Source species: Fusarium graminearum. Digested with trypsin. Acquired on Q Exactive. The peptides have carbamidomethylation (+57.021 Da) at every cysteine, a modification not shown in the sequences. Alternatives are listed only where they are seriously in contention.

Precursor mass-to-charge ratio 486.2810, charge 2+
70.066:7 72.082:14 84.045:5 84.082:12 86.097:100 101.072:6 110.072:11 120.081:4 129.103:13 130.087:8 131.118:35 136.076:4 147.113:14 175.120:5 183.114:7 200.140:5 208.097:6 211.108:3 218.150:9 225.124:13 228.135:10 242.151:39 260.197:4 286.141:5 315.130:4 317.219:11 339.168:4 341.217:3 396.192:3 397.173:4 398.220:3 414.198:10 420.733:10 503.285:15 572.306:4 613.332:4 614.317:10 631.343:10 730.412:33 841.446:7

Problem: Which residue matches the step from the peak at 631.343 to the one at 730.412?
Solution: Gap of 99.069 observed, consistent with residue mass 99.068 for valine (V).

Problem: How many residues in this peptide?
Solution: Its length is 9 residues.

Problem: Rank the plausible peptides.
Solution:
1. LQVQGEVAK, 99%

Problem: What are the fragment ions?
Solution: 72.082 = Imm-V, 84.045 = Imm-E-H2O, 84.082 = Imm-K-NH3, 86.097 = Imm-L/I, 101.072 = Imm-Q, 129.103 = y1-H2O, 130.087 = y1-NH3, 147.113 = y1, 200.140 = y2-H2O, 218.150 = y2, 225.124 = b2-NH3, 228.135 = int(QV), 242.151 = b2, 286.141 = int(GEV), 315.130 = int(QGE), 317.219 = y3, 341.217 = b3, 414.198 = int(VQGE), 420.733 = y8-H2O++, 503.285 = y5, 613.332 = y6-H2O, 614.317 = y6-NH3, 631.343 = y6, 730.412 = y7, 841.446 = y8-NH3

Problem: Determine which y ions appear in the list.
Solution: y1, y2, y3, y5, y6 and y7.

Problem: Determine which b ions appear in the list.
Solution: b2 and b3.

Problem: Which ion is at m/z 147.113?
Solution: The signal at m/z 147.113 corresponds to y1, namely the last residue (K), charge 1+.